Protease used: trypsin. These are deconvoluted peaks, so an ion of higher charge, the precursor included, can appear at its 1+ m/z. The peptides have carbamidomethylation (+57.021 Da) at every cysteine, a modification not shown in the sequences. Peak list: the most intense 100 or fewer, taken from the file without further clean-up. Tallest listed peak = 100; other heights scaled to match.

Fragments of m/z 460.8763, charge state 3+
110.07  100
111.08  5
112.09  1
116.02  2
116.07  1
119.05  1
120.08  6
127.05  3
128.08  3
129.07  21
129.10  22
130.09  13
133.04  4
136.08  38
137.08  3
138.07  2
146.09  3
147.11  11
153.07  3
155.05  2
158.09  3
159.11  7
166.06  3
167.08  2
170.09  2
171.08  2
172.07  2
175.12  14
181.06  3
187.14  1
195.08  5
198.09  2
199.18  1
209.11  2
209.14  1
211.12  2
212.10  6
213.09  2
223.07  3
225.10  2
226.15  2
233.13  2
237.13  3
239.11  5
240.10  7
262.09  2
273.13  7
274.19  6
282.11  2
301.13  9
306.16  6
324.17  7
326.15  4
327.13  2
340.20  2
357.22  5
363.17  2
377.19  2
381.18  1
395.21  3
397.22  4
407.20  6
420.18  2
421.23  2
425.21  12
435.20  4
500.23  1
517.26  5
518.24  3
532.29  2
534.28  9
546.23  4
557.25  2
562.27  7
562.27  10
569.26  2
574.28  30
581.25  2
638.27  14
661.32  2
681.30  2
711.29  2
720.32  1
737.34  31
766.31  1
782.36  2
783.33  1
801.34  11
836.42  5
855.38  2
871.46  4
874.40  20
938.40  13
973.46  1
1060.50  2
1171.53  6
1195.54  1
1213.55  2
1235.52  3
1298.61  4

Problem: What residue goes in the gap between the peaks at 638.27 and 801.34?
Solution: The interval measures 163.07 and matches tyrosine (Y), residue mass 163.06.

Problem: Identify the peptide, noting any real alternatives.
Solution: QQSVHYGCM(ox)VR - 0.99

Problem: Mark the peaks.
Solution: y1 = 175.12; y2 = 274.19; y4 = 581.25; y5 = 638.27; y6 = 801.34; y7 = 938.40; y1-NH3 = 158.09; y3-CH4SO = 357.22; y4-CH4SO = 517.26; y5-CH4SO = 574.28; y6-CH4SO = 737.34; y7-CH4SO = 874.40; y8-CH4SO = 973.46; y9-CH4SO = 1060.50; y10-NH3 = 1235.52; b2-H2O = 239.11; b2-NH3 = 240.10; b3-H2O = 326.15; b3-NH3 = 327.13; b4-H2O = 425.21; b5-H2O = 562.27; b6-H2O++ = 363.17; b7-H2O = 782.36; internal VH-CO = 209.14; internal VH = 237.13; internal HY-CO = 273.13; internal HY = 301.13; internal SVH-H2O = 306.16; internal SVH = 324.17; imm H = 110.07; imm R-NH3 = 112.09; imm C(cam) = 133.04; imm Y = 136.08; imm H 13C = 111.08; imm Y 13C = 137.08

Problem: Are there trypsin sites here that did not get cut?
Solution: Zero.

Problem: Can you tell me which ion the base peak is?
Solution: The peak at m/z 110.07 is the ion imm H, which here means the immonium ion of histidine.

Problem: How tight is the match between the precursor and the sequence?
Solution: Since the calculated m/z is 460.8764, the error works out to -0.3 ppm.

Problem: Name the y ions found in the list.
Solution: y1, y2, y4, y5, y6 and y7.